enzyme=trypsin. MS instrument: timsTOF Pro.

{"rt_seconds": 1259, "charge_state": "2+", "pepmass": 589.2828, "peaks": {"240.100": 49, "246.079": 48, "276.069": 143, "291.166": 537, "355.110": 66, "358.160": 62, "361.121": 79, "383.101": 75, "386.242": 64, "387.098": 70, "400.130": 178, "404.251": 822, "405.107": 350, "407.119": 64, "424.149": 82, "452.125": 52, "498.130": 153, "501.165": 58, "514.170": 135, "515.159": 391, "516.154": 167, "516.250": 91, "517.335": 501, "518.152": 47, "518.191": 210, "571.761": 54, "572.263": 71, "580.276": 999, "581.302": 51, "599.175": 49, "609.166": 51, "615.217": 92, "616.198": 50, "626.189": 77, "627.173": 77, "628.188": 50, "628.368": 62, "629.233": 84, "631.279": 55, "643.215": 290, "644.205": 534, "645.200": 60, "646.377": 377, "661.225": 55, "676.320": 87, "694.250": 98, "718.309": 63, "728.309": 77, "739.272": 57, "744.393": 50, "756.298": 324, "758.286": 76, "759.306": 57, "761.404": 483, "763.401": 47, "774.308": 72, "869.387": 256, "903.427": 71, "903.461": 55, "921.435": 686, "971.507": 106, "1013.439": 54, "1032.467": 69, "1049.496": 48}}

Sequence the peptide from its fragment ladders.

With m/z 589.2828 and charge 2+, the precursor has a neutral mass of 1176.551 Da.

y series, read from the C-terminus, starting from water plus a proton (19.018):
y? 291.166: +272.148 = an unassigned stretch
y? 404.251: +113.085 = L/I
y? 517.335: +113.084 = L/I
y? 646.377: +129.042 = E
y? 761.404: +115.027 = D
y? 921.435: +160.031 = C(+57.02)
y? 1049.496: +128.061 = Q
Subtracting the last y ion from MH+: 128.06 = Q

Stepping through the b ions from the N-terminus, beginning from a proton (1.007):
b? 661.225: +660.218 = an unassigned stretch
b? 774.308: +113.083 = L/I

The steps fix QQC(cam)DELL[272.148 Da], where a mass stands for residues that they leave open. Each L may be isoleucine.

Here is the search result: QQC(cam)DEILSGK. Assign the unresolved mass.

SGK weighs 272.148, for the gap of 272.148.
The peptide's calculated mass is 1176.544 Da.

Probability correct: 99%
What each peak is: b2-17 240.100 | y3 291.166 | internal-DEI 358.160 | y4-18 386.242 | internal-C(cam)DE-18 387.098 | b3-17 400.130 | y4 404.251 | internal-C(cam)DE 405.107 | b4-18 514.170 | b4-17 515.159 | y9-18^2 516.250 | y5 517.335 | internal-C(cam)DEI 518.191 | precursor-18^2 580.276 | y6-18 628.368 | b5-18 643.215 | y6 646.377 | b5 661.225 | b6-18 756.298 | y7 761.404 | b6 774.308 | b7-18 869.387 | y8-18 903.427 | y8 921.435 | b9-18 1013.439 | y9-17 1032.467 | y9 1049.496